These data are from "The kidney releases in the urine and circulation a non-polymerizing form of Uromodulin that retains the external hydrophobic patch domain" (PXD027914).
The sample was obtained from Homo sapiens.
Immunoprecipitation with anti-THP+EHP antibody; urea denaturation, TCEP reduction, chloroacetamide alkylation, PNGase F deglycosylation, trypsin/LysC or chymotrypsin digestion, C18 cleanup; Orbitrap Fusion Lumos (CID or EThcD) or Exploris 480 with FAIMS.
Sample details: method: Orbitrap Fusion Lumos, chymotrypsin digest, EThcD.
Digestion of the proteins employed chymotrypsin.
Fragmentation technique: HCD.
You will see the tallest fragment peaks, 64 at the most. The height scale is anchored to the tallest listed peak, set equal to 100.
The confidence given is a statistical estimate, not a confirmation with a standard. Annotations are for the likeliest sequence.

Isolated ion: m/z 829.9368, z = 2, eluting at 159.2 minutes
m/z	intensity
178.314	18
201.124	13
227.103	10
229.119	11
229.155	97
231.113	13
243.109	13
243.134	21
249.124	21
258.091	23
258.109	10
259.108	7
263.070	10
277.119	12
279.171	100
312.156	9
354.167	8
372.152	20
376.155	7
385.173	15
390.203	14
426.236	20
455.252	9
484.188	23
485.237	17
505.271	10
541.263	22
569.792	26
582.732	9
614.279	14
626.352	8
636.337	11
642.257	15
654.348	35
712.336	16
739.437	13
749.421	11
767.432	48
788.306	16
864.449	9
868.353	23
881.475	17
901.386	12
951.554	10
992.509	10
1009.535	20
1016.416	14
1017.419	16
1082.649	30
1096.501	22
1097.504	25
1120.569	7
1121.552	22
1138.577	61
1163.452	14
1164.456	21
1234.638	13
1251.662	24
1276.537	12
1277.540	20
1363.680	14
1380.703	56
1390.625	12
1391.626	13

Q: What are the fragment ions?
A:
279.171,y_2
426.236,b_4
541.263,b_5
654.348,b_6
767.432,b_7
881.475,b_8
1009.535,b_9
505.271,b_9++
1138.577,b_10
569.792,b_10++
1251.662,b_11
1380.703,b_12
390.203,y_3-H2O
636.337,b_6-H2O
749.421,b_7-H2O
864.449,b_8-NH3
992.509,b_9-NH3
1120.569,b_10-H2O
1121.552,b_10-NH3
1234.638,b_11-NH3
1363.680,b_12-NH3
626.352,a_6
739.437,a_7
201.124,int DL-CO
229.119,int DL
243.109,int NQ
243.134,int EI
249.124,int EF-CO
258.109,int QE
259.108,int EF-H2O
277.119,int EF
372.152,int NQE
485.237,int LNQE

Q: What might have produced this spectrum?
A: (-17.03)-QSKVDLLNQEIEFL
Assignment confidence: confident

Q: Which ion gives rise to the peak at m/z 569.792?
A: What appears at m/z 569.792 is b_10++, namely the first 10 residues (QSKVDLLNQE), charge 2+.

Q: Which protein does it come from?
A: Keratin, type II cytoskeletal 2 epidermal (KRT2, P35908), residues 300 to 313.